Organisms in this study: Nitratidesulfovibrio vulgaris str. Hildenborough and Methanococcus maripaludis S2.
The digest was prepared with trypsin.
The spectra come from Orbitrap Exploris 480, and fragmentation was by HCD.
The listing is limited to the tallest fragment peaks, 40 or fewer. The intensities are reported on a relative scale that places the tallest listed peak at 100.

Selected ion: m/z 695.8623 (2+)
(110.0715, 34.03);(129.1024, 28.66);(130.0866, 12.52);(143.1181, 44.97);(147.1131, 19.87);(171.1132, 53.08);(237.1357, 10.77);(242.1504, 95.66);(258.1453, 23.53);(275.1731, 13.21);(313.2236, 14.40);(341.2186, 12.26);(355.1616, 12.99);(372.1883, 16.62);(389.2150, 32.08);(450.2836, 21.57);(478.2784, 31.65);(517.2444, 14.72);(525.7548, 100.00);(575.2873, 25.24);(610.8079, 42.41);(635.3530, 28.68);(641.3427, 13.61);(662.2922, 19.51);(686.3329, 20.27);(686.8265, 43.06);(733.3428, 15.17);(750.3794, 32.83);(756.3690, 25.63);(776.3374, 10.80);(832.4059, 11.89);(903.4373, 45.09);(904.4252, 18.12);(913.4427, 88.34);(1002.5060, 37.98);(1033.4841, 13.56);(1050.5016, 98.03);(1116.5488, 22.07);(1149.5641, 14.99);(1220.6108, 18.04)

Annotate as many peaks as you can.
147.11 y1, 275.17 y2, 389.22 y3, 635.35 y5, 750.38 y6, 913.44 y7, 1050.50 y8, 525.75 y8^2, 1149.56 y9, 575.29 y9^2, 1220.61 y10, 610.81 y10^2, 171.11 b2, 242.15 b3, 341.22 b4, 478.28 b5, 641.34 b6, 756.37 b7, 903.44 b8, 1002.51 b9, 1116.55 b10, 129.10 y1-H2O, 130.09 y1-NH3, 258.15 y2-NH3, 372.19 y3-NH3, 1033.48 y8-NH3, 517.24 y8-NH3^2, 143.12 a2, 313.22 a4, 450.28 a5, 237.14 int. VH, 110.07 immonium H

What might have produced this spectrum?
  AVAVHYDFVNQK: 99%

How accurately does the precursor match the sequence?
The m/z calculates to 695.8593, so the error is +4.3 ppm.

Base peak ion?
For m/z 525.7548, the assignment is y8^2: the last 8 residues (HYDFVNQK), charge 2+.